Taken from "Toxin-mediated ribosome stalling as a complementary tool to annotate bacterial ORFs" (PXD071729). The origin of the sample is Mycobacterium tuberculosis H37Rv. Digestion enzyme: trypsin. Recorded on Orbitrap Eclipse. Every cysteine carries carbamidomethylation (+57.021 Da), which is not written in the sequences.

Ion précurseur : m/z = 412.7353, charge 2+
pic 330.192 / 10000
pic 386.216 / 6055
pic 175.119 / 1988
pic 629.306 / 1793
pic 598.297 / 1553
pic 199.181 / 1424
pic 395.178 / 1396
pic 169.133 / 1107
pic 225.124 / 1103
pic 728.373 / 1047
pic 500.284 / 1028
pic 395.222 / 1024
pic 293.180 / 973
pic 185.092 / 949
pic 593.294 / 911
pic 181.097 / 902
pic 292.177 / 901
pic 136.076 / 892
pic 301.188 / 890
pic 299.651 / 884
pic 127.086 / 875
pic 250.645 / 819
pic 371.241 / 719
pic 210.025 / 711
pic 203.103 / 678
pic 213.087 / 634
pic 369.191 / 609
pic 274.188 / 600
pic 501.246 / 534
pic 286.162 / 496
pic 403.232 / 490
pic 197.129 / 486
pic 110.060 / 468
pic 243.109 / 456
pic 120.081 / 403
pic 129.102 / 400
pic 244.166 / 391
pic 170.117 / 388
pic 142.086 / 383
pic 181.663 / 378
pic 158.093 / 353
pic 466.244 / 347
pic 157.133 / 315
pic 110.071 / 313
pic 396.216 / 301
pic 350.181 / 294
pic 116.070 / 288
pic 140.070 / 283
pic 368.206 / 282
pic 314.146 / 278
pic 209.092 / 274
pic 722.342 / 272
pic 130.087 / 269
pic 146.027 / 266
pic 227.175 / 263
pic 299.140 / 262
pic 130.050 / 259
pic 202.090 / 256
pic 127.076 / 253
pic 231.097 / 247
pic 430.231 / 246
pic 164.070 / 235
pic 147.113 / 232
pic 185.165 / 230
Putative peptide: LLPDPNR - fairly confident, 90%
PTMs: none
Molecular formula: C36H61N11O11
Protein match: Probable amino acid decarboxylase (adi, I6X4K0)
Protein positions: 551-557
Organism: Mycobacterium tuberculosis
Labelled peaks: 386.216 -> y3, 175.119 -> y1, 598.297 -> y5, 199.181 -> a2, 299.651 -> y5²⁺, 369.191 -> y3-NH3, 501.246 -> y4, 158.093 -> y1-NH3, 368.206 -> y3-H2O, 227.175 -> b2